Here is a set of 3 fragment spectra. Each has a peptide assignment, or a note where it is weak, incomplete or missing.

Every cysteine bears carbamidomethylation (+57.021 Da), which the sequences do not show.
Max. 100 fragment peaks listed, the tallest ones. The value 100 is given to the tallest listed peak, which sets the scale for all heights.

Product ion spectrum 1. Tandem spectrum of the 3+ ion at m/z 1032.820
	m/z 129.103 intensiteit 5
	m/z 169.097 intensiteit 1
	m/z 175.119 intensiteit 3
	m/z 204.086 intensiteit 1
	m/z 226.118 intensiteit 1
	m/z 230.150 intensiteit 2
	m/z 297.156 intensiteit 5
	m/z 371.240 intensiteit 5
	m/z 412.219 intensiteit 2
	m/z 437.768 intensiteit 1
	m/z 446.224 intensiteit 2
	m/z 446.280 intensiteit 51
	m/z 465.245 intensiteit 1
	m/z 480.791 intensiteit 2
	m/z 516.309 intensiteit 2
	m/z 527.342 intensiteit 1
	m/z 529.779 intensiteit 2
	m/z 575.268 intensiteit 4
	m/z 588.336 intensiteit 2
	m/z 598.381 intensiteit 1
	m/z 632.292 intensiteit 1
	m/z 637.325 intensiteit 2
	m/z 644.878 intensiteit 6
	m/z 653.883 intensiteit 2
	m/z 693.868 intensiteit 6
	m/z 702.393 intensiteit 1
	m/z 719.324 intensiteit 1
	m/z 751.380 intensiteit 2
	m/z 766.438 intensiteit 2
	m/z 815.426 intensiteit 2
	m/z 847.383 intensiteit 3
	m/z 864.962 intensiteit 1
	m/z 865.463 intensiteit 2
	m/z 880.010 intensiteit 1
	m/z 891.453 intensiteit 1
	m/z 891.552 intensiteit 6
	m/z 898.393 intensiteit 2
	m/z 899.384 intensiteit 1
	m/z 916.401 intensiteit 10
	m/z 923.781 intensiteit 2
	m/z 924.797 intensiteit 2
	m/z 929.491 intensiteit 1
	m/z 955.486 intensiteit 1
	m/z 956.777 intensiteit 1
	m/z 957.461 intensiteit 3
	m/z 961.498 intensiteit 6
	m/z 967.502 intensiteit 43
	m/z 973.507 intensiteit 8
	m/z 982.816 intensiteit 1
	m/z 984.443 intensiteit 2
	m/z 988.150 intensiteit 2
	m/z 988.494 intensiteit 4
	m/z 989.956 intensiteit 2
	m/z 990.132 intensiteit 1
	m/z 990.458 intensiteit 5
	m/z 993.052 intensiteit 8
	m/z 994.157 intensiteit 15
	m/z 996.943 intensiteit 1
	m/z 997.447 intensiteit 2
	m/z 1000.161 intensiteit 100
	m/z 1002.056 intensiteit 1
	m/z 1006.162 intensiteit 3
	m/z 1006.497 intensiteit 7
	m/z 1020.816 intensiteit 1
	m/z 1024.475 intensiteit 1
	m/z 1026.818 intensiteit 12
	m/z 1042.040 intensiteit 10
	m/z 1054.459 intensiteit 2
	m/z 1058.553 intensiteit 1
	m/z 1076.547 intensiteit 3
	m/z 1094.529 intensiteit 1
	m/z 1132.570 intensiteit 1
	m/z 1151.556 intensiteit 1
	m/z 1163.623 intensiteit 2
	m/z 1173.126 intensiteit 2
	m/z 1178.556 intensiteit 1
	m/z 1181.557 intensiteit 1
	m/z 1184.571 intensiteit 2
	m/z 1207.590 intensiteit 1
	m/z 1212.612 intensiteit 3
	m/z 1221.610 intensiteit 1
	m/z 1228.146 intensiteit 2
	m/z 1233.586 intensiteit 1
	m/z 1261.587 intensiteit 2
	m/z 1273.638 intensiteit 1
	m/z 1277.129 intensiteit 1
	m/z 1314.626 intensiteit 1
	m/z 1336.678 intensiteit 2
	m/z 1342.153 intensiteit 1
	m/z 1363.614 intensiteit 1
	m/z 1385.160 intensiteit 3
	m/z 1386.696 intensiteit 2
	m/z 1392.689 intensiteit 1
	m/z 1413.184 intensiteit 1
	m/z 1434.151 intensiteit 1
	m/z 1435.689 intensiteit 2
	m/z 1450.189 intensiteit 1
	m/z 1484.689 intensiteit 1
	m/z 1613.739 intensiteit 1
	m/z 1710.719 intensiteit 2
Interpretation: KTSEEGSQS[Phospho]PEQVKDLGSAS[Phospho]PPVARPVR
How sure: confident
What each peak is: 175.119 y1, 230.150 b2, 371.240 y3, 437.768 y8-NH3²⁺, 446.224 b4, 446.280 y8²⁺, 480.791 y9-H3PO4²⁺, 516.309 y10-H3PO4²⁺, 527.342 y4, 529.779 y9²⁺, 575.268 b5, 588.336 y12-H3PO4²⁺, 598.381 y5, 632.292 b6, 637.325 y12²⁺, 644.878 y13-H3PO4²⁺, 693.868 y13²⁺, 702.393 y14-H3PO4²⁺, 719.324 b7, 751.380 y14²⁺, 766.438 y15-H3PO4²⁺, 815.426 y15²⁺, 847.383 b8, 864.962 y16²⁺, 865.463 y16²⁺+i, 880.010 y17-H3PO4²⁺, 891.552 y8, 916.401 b9-H3PO4, 984.443 b18²⁺, 990.132 y27³⁺, 993.052 y19-H3PO4²⁺, 1000.161 precursor-H3PO4³⁺, 1026.818 precursor-H2O³⁺, 1042.040 y19²⁺, 1054.459 b20-H3PO4²⁺, 1058.553 y9, 1076.547 y20-H3PO4²⁺, 1212.612 y23-H3PO4²⁺, 1261.587 y23²⁺, 1273.638 y12, 1277.129 y24-H3PO4²⁺, 1314.626 b25-H3PO4²⁺, 1363.614 b25²⁺, 1385.160 y26-H3PO4²⁺, 1434.151 y26²⁺, 1435.689 y27-H3PO4²⁺, 1484.689 y27²⁺, 1710.719 b15

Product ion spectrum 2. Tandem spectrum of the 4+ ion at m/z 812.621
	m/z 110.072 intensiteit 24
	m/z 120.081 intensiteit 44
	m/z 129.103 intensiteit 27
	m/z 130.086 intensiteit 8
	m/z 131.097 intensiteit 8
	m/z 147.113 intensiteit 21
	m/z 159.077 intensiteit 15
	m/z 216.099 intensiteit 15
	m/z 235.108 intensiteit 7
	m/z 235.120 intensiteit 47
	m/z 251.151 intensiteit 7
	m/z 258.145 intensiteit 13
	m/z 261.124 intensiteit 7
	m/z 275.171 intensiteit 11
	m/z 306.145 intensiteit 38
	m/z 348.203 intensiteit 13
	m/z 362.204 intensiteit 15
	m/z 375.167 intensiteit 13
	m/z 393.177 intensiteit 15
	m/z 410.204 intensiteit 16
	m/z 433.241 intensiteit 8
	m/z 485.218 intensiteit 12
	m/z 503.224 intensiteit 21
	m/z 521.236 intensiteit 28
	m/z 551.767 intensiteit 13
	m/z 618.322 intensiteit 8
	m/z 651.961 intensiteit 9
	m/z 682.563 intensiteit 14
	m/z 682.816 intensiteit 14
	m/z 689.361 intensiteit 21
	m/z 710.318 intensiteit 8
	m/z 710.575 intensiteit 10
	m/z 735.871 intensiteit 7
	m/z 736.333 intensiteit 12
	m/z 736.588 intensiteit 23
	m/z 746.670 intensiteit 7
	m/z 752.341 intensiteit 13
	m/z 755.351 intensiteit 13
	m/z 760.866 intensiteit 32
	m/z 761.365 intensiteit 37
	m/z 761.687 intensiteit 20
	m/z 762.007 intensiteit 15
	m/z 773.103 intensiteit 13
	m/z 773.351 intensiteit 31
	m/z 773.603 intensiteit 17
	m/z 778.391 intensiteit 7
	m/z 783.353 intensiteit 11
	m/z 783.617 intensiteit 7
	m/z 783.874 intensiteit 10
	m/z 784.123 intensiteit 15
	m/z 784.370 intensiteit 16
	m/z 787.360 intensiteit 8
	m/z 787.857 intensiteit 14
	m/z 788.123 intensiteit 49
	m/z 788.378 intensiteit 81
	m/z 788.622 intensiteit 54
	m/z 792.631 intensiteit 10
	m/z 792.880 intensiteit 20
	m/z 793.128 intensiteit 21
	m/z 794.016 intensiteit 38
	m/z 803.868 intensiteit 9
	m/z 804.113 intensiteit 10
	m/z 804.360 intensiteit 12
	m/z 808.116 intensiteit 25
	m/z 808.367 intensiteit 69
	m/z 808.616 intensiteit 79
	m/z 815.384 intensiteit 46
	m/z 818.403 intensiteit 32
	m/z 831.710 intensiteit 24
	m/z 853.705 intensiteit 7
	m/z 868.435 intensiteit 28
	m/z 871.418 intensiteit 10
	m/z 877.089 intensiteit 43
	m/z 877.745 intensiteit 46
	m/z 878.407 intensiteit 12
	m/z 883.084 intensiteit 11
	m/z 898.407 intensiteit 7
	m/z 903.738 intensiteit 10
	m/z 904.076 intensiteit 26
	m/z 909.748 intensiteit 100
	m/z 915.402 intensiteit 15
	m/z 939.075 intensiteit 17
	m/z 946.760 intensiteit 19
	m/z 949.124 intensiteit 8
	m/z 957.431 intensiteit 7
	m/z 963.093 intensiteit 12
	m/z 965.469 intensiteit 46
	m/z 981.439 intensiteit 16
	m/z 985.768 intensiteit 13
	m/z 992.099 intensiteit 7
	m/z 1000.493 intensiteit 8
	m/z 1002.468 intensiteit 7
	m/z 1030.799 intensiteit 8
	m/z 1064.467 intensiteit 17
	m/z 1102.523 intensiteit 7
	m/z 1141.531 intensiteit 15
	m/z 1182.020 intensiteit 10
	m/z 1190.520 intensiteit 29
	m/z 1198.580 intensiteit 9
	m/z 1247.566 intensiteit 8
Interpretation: TGFSQPHLPNSERS[Phospho]PSQNTHFEANAASQK
How sure: leaning
Lower-ranked matches: TGFSQPHLPNS[Phospho]ERSPSQNTHFEANAASQK (doubtful)
What each peak is (best match): 110.072 imm(H), 120.081 imm(F), 129.103 y1-H2O, 130.086 y1-NH3, 147.113 y1, 159.077 b2, 216.099 SQ internal, 235.108 FS internal, 235.120 PH internal, 251.151 HL internal, 258.145 y2-NH3, 275.171 y2, 306.145 b3, 348.203 PHL internal, 362.204 y3, 375.167 b4-H2O, 393.177 b4, 433.241 y4, 485.218 HFEA internal, 503.224 b5-H2O, 521.236 b5, 551.767 y10²⁺, 618.322 y6, 689.361 y7, 736.333 y26⁴⁺, 736.588 y26⁴⁺+i, 755.351 b7, 760.866 b14-H3PO4²⁺, 761.365 b14-H3PO4²⁺+i, 773.103 y27⁴⁺, 773.351 y27⁴⁺+i, 773.603 y27⁴⁺+2i, 787.360 y28⁴⁺, 788.123 precursor-H3PO4⁴⁺, 788.378 precursor-H3PO4⁴⁺+i, 788.622 precursor-H3PO4⁴⁺+2i, 794.016 y21³⁺, 808.116 precursor-H2O⁴⁺, 808.367 precursor-NH3⁴⁺, 808.616 precursor-NH3⁴⁺+i, 815.384 y15²⁺, 818.403 y8, 831.710 y22³⁺, 853.705 b22³⁺, 868.435 b8, 909.748 y24³⁺, 915.402 b24³⁺, 939.075 b25³⁺, 981.439 y26³⁺, 1064.467 b19-H2O²⁺, 1102.523 y10, 1141.531 y21-H3PO4²⁺, 1182.020 y21-NH3²⁺, 1190.520 y21²⁺

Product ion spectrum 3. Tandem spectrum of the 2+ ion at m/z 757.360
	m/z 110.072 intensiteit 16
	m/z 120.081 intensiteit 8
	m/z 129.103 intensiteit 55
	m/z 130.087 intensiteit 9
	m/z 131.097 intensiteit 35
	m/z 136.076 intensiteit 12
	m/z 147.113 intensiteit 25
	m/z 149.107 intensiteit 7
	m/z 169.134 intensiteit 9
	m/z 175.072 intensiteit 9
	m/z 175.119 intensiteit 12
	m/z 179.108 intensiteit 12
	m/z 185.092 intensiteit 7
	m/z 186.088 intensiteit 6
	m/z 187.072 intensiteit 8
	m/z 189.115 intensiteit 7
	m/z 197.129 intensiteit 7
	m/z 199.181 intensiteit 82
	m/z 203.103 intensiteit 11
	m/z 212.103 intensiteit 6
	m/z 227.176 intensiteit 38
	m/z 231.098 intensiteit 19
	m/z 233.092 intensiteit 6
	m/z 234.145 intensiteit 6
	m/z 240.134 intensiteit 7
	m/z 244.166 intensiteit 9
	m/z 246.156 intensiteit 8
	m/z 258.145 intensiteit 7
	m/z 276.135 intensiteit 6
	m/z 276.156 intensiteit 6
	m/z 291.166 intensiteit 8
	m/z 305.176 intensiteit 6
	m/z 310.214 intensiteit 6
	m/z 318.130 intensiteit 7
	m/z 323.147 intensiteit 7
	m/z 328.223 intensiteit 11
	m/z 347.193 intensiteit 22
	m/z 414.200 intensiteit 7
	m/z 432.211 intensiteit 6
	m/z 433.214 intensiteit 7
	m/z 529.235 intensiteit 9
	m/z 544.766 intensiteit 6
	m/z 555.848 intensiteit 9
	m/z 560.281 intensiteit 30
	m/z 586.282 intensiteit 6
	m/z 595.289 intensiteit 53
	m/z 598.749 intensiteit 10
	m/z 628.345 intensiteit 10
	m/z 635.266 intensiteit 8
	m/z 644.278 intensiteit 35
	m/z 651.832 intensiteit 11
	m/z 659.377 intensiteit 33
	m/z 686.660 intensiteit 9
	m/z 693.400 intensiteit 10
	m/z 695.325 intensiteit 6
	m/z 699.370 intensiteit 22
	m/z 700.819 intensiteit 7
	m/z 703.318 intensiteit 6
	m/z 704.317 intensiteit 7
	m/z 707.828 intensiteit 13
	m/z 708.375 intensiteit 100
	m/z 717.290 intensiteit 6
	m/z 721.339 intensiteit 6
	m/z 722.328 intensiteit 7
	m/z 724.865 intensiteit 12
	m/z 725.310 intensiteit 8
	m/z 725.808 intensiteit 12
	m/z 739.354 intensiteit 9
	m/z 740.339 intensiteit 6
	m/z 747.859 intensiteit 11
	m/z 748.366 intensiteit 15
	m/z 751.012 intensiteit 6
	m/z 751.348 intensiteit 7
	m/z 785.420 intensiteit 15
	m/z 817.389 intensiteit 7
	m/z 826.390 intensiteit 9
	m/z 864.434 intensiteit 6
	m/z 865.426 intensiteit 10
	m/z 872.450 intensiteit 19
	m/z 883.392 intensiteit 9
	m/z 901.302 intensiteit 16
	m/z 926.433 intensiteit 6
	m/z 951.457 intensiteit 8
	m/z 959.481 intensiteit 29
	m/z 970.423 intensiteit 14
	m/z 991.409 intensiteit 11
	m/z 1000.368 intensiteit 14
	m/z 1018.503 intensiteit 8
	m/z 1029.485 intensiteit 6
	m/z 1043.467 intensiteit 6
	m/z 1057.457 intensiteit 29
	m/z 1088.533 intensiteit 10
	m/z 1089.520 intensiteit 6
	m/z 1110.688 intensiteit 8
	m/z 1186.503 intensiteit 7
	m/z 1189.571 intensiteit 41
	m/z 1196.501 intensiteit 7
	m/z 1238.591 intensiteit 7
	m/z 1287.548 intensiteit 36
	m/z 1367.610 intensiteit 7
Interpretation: LITESSGS[Phospho]PSKAEK
How sure: confident
What each peak is: 129.103 y1-H2O, 130.087 y1-NH3, 147.113 y1, 175.072 SS internal, 185.092 PS internal, 199.181 a2, 203.103 TE-CO internal, 227.176 b2, 231.098 TE internal, 258.145 y2-H2O, 276.156 y2, 310.214 b3-H2O, 318.130 TES internal, 328.223 b3, 347.193 y3, 529.235 y10²⁺, 544.766 y11-H3PO4²⁺, 595.289 y12-H3PO4²⁺, 635.266 y12-H2O²⁺, 644.278 y12²⁺, 651.832 y13-H3PO4²⁺, 659.377 y6, 700.819 y13²⁺, 708.375 precursor-H3PO4²⁺, 785.420 y8-H3PO4, 872.450 y9-H3PO4, 883.392 y8, 959.481 y10-H3PO4, 970.423 y9, 1057.457 y10, 1088.533 y11-H3PO4, 1089.520 y11-H3PO4+i, 1186.503 y11, 1189.571 y12-H3PO4, 1287.548 y12, 1367.610 b13

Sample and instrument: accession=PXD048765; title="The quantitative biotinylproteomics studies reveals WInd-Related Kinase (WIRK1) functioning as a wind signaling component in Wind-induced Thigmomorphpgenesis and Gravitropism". This one is from Arabidopsis thaliana. Arabidopsis transgenic plants expressing TurboID alone or fused to MKK1 or MKK2 were grown with biotin and estradiol, given a short wind treatment, and analysed by proximity-labeling biotinylproteomics with 15N/14N metabolic labeling. The aim was to find proteins near MKK1 and MKK2 in wind force signaling. The spectra were recorded on Orbitrap Fusion Lumos.